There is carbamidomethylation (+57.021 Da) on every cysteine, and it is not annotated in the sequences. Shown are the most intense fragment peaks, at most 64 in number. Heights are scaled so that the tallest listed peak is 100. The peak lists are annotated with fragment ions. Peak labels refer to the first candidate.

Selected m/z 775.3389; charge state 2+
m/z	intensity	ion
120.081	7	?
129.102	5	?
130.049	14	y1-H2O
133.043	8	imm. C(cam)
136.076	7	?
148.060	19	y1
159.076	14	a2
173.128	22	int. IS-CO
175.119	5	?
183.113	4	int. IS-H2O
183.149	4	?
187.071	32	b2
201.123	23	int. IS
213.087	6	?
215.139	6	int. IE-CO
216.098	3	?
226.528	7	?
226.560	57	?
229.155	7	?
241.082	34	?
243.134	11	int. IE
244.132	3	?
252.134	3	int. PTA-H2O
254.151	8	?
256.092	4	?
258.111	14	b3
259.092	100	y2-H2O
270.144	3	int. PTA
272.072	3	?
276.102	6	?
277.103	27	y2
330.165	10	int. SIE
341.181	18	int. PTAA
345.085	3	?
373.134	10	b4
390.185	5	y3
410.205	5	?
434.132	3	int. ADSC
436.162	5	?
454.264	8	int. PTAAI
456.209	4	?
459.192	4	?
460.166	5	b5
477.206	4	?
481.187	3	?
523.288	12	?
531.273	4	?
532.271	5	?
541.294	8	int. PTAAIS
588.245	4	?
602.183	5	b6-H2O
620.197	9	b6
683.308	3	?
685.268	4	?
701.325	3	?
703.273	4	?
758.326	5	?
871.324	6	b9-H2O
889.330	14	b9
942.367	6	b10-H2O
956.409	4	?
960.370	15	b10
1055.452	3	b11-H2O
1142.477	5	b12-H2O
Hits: {"DAADSCPTAAISIEE": 0.99}
Mods: only the fixed ones; Molecular formula: C62H100N16O28S; Calculated mass: 1548.6614 Da; Precursor error: +1.2 ppm; Matched intensity: 64%; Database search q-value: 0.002; From protein: Ferredoxin (CBS1_07995, A0ABX5QT23); Neutral mass: 1548.663 Da; Residues the ladder does not order: D1-A2, P7-A9, I11-S12

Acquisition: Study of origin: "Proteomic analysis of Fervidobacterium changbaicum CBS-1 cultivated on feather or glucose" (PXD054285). Taxonomy: Fervidobacterium changbaicum. Recorded for this sample: strain: CBS-1; genome: CP026721. Peptides were produced with trypsin as the protease. Spectrometer: Orbitrap Exploris 480.